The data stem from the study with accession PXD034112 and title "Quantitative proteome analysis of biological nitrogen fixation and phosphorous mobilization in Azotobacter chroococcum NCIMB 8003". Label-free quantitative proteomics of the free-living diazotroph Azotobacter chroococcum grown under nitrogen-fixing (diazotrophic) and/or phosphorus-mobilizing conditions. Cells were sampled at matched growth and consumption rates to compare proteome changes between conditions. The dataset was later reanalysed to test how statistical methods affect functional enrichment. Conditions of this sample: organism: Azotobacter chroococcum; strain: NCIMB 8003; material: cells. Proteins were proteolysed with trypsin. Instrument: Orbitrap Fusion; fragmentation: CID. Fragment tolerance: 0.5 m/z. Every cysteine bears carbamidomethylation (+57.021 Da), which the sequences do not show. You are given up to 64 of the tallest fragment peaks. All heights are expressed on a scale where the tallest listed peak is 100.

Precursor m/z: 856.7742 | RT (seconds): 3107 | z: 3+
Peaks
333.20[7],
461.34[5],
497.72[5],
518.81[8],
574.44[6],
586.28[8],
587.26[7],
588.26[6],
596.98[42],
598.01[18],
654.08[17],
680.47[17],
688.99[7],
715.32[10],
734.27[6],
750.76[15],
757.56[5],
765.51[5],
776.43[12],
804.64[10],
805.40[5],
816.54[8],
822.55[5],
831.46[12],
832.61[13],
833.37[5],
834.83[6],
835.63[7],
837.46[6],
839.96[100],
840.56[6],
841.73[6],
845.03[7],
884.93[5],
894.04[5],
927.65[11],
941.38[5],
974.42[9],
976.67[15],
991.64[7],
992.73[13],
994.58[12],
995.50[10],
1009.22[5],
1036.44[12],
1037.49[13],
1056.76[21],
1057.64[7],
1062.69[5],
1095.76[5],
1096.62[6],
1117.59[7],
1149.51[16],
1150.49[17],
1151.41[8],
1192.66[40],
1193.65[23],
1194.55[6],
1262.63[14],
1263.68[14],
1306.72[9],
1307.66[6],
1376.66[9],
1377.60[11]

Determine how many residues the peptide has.
Peptide length = 22 residues.

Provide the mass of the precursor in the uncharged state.
Take the m/z, subtract 1.00728, multiply what remains by 3, and you get 2567.301 Da.

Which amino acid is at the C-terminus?
Arginine, R.

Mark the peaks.
333.20  y3 +ASR
461.34  y4 +K
574.44  y5 +L
831.46  y7 +EQ
994.58  y8 +Y
1192.66  y10 +PT
596.98  y10++
1306.72  y11 +N
654.08  y11++
927.65  y16++
1056.76  y18++ +EE
750.76  y19+++ +H
586.28  b5
715.32  b6 +E
1036.44  b9 +TGY
518.81  b9++
1149.51  b10 +L
1262.63  b11 +L
1376.66  b12 +N
688.99  b12++
1193.65  y10 13C
1263.68  b11 13C
1307.66  y11 13C

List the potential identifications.
VGYHEETGYLLNPTYEQLKASR 99%

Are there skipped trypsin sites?
After K19; 1 in total.

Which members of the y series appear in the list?
y3, y4, y5, y7, y8, y10, y11, y16, y18 and y19.